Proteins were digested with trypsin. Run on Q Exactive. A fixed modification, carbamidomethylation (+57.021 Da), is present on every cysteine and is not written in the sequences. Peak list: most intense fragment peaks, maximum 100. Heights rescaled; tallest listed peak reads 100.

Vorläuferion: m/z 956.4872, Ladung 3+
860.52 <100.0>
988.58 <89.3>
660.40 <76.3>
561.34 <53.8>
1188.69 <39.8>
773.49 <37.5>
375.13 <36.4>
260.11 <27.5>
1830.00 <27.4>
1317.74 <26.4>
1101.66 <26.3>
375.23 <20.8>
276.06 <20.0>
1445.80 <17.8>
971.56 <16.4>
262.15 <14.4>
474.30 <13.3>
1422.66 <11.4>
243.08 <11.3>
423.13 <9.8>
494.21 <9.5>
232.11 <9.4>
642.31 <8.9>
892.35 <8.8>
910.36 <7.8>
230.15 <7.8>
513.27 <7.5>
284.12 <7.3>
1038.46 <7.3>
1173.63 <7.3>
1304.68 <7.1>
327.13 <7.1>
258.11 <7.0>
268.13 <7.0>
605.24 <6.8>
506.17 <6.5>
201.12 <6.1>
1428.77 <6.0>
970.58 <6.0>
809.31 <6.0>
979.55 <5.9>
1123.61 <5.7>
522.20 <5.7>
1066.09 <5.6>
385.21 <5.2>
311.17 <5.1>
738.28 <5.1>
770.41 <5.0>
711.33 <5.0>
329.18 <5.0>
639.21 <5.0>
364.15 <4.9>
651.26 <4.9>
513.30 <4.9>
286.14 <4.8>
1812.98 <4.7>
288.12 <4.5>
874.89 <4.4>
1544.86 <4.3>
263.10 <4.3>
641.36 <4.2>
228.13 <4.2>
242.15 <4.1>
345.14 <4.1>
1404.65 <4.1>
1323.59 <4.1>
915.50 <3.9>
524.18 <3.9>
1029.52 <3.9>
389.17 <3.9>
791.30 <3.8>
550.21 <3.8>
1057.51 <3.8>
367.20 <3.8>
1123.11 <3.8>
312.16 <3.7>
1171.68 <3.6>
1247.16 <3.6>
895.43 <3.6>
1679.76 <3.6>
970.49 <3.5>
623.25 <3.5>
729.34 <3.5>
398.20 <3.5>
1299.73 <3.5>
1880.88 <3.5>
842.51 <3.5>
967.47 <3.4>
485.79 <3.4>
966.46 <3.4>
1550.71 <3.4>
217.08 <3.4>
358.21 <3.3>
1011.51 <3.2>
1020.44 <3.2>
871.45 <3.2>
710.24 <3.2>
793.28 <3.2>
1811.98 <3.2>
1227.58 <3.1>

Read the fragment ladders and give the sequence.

The precursor ion (m/z 956.4872, charge 3+) has a neutral mass of 2866.440 Da.

The y ions, taken from the C-terminus, build up from water plus a proton (19.018):
y2 262.15: +243.13 = tentatively D + K, or R + S, order unknown
y3 375.23: +113.08 = L/I
y4 474.30: +99.07 = V
y5 561.34: +87.04 = S
y6 660.40: +99.06 = V
y7 773.49: +113.09 = L/I
y8 860.52: +87.03 = S
y9 988.58: +128.06 = Q
y10 1101.66: +113.08 = L/I
y11 1188.69: +87.03 = S
y12 1317.74: +129.05 = E
y13 1445.80: +128.06 = Q
y14 1544.86: +99.06 = V
y 1830.00: +285.14 = tentatively E + R, or V + W, order unknown
Between the last y ion and the whole peptide (MH+): 1037.45 = a gap, left open

b ladder, read from the N-terminal end, beginning with a proton (1.007):
b2 260.11: +259.10 = tentatively C(+57.02) + V, or M + Q, order unknown
b3 375.13: +115.02 = D
b4 522.20: +147.07 = F
b5 623.25: +101.05 = T
b6 738.28: +115.03 = D
b7 809.31: +71.03 = A
b8 910.36: +101.05 = T
b9 1038.46: +128.10 = K
b 1323.59: +285.13 = tentatively E + R, or V + W, order unknown
b 1422.66: +99.07 = V
b 1550.71: +128.05 = Q
b 1679.76: +129.05 = E

The steps fix {259.10}DFTDATK{285.13}VQESLQSLVSVL{243.13}, where a mass stands for residues that they leave open. Read L as L or I.

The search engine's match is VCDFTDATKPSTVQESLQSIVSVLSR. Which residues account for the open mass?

259.10 = VC[Carbamidomethyl] (calculated 259.099)
285.13 = PST (calculated 285.132)
243.13 = SR (calculated 243.133)
Its calculated mass is 2866.438 Da, and the precursor gives 2866.440.

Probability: 99%
Fragment assignments:
201.12 → int TV
217.08 → int TD
228.13 → int VQ
230.15 → int TK
232.11 → a2
242.15 → int LQ
258.11 → int QE
260.11 → b2
262.15 → y2
263.10 → int DF
268.13 → int PST-H2O
276.06 → int CD
286.14 → int PST
288.12 → int TDA
311.17 → int TVQ-H2O
327.13 → int QES-H2O
329.18 → int TVQ
345.14 → int QES
358.21 → y3-NH3
364.15 → int DFT
375.13 → b3
375.23 → y3
385.21 → int PSTV
389.17 → int TDAT
423.13 → int CDF
474.30 → y4
485.79 → y9-H2O^2
494.21 → a4
513.27 → int PSTVQ
522.20 → b4
524.18 → int CDFT
561.34 → y5
605.24 → b5-H2O
623.25 → b5
642.31 → int PSTVQE
660.40 → y6
738.28 → b6
773.49 → y7
791.30 → b7-H2O
809.31 → b7
842.51 → y8-H2O
860.52 → y8
874.89 → b16-H2O^2
892.35 → b8-H2O
910.36 → b8
915.50 → y17^2
971.56 → y9-NH3
979.55 → y18^2
988.58 → y9
1020.44 → b9-H2O
1038.46 → b9
1101.66 → y10
1123.11 → y21^2
1123.61 → y21^2 isotope
1173.63 → y22^2
1188.69 → y11
1247.16 → y23^2
1299.73 → y12-H2O
1304.68 → y24^2
1317.74 → y12
1323.59 → b12
1404.65 → b13-H2O
1422.66 → b13
1428.77 → y13-NH3
1445.80 → y13
1544.86 → y14
1550.71 → b14
1679.76 → b15
1811.98 → y17-H2O
1812.98 → y17-NH3
1830.00 → y17